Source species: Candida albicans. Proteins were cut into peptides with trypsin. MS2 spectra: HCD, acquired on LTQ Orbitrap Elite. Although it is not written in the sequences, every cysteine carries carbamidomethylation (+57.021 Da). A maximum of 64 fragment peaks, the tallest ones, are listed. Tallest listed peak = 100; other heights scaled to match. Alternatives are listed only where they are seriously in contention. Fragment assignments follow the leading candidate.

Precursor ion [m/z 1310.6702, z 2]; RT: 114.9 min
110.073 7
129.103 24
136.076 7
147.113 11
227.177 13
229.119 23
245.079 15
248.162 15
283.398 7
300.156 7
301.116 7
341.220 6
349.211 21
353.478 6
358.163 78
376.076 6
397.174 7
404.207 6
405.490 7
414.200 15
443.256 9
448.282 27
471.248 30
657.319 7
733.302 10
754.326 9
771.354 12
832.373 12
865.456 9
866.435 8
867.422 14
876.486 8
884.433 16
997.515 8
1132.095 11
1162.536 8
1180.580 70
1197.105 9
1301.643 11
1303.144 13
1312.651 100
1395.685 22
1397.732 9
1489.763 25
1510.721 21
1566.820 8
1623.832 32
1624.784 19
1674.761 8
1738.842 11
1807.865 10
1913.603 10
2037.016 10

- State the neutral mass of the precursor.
  2619.326 Da, calculated as (m/z − 1.00728) × 2.

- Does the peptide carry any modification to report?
  No, none to report.

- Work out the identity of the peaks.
  y1-H2O: 129.103
y1: 147.113
LL internal: 227.177
b2: 229.119
DE internal: 245.079
y2: 248.162
DAI internal: 300.156
NDA internal: 301.116
LLN internal: 341.220
y3: 349.211
b3: 358.163
LNDA internal: 414.200
a4: 443.256
y4: 448.282
b4: 471.248
y8: 865.456
b8-H2O: 866.435
b8-NH3: 867.422
b8: 884.433
b9: 997.515
y21++: 1132.095
y11: 1180.580
precursor-H2O++: 1301.643
b12: 1312.651
y13: 1395.685
y14: 1510.721
y15: 1623.832
b16-NH3: 1738.842
y19: 2037.016

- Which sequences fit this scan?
  LDELLNDAIIDSKPSMGSCIVTTK [99%]

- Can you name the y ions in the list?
  y1, y2, y3, y4, y8, y11, y13, y14, y15, y19 and y21.

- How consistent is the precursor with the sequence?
  A theoretical m/z of 1310.6641 puts the error at +4.7 ppm.

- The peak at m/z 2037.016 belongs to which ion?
  The annotation at m/z 2037.016 is y19, which stands for the last 19 residues (NDAIIDSKPSMGSCIVTTK), charge 1+.